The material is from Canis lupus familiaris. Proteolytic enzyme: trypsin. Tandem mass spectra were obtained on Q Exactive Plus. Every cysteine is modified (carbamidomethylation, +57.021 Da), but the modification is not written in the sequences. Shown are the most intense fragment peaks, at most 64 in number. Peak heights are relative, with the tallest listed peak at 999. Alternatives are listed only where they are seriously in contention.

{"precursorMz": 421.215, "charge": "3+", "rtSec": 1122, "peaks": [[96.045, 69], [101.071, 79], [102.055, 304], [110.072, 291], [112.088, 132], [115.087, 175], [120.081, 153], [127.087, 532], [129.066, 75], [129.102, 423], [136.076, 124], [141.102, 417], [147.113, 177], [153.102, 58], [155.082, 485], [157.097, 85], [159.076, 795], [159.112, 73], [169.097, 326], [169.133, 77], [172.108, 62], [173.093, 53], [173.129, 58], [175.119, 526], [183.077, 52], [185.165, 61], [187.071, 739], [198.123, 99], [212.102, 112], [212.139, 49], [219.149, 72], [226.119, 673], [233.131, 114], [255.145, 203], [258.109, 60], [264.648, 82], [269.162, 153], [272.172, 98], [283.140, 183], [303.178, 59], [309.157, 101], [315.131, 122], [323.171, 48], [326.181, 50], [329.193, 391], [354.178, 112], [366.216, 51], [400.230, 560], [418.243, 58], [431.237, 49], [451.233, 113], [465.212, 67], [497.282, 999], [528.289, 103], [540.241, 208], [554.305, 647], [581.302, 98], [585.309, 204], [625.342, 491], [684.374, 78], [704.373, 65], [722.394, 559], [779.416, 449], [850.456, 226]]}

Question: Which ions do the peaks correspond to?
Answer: 175.119: y1 +R | 272.172: y2 +P | 329.193: y3 +G | 400.230: y4 +A | 497.282: y5 +P | 554.305: y6 +G | 625.342: y7 +A | 722.394: y8 +P | 779.416: y9 +G | 850.456: y10 +A | 187.071: b2 +GE | 258.109: b3 +A | 315.131: b4 +G | 540.241: b7 +PAG | 255.145: y2-NH3 | 465.212: b6-H2O | 159.076: a2 | 101.071: int AG-CO | 127.087: int GP-CO | 129.066: int AG | 141.102: int PA-CO | 155.082: int GP | 169.097: int PA | 226.119: int AGP | 283.140: int GPAG | 323.171: int PAGP | 451.233: int PAGPAG | 102.055: immonium E | 112.088: immonium R-NH3

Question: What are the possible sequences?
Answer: GEAGPAGPAGPAGPR (confidence 99%)